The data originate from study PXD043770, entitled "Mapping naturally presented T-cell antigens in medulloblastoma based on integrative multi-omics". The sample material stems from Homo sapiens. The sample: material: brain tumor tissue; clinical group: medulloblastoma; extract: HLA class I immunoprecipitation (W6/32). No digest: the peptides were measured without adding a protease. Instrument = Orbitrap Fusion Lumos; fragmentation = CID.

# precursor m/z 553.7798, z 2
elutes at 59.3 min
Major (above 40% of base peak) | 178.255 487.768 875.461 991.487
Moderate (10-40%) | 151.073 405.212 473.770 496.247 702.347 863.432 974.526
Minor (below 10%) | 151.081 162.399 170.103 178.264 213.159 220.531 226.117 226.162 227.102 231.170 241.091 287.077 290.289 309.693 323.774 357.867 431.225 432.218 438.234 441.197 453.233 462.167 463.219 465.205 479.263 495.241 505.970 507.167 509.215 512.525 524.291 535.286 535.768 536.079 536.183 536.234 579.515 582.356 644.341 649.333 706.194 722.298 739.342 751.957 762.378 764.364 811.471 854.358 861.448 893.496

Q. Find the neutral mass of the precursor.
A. From (m/z − 1.00728) × 2 we get 1105.545 Da.

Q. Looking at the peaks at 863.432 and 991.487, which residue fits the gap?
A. The gap comes to 128.055. The residue that fits is glutamine (Q), residue mass 128.059.

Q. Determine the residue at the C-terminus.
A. Proline, P.

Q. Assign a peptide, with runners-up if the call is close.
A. KEFPFDVQP (99%)

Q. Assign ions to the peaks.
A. 702.347 is y6, 405.212 is b3, 649.333 is b5, 764.364 is b6, 863.432 is b7, 432.218 is b7²⁺, 991.487 is b8, 496.247 is b8²⁺, 226.117 is y2-H2O, 227.102 is y2-NH3, 441.197 is y4-NH3